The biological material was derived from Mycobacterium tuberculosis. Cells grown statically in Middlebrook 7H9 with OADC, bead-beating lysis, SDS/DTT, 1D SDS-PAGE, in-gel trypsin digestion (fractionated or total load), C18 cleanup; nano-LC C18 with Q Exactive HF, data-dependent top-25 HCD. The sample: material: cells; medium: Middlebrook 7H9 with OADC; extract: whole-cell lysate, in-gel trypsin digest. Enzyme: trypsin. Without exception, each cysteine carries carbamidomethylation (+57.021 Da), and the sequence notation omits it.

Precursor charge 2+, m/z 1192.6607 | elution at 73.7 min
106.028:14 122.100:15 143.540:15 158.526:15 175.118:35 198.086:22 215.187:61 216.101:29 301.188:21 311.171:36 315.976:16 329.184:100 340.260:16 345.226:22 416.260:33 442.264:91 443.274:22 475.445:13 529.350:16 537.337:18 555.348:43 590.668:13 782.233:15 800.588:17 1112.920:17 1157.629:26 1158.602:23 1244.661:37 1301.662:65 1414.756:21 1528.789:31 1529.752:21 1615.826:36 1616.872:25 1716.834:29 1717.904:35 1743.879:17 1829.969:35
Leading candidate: NTILILTSNLGSGGSAEQVLAAVR
Posterior probability: 99%
Formula: C102H178N30O35
Monoisotopic mass: 2383.3071 Da
Matched intensity: 66%
Cleavages seen: 14 of 23
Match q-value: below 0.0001
Source protein: Chaperone protein ClpB (clpB, P9WPD1)
Position in protein: 713-736
Taxon: Mycobacterium tuberculosis
Precursor neutral mass: 2383.307 Da
Annotated peaks: 175.118 -> y1, 198.086 -> b2-H2O, 216.101 -> b2, 301.188 -> a3, 311.171 -> b3-H2O, 329.184 -> b3, 340.260 -> int. ILI, 345.226 -> y3, 416.260 -> y4, 442.264 -> b4, 529.350 -> y5, 537.337 -> b5-H2O, 555.348 -> b5, 1157.629 -> y12, 1244.661 -> y13, 1301.662 -> y14, 1414.756 -> y15, 1528.789 -> y16, 1615.826 -> y17, 1829.969 -> y19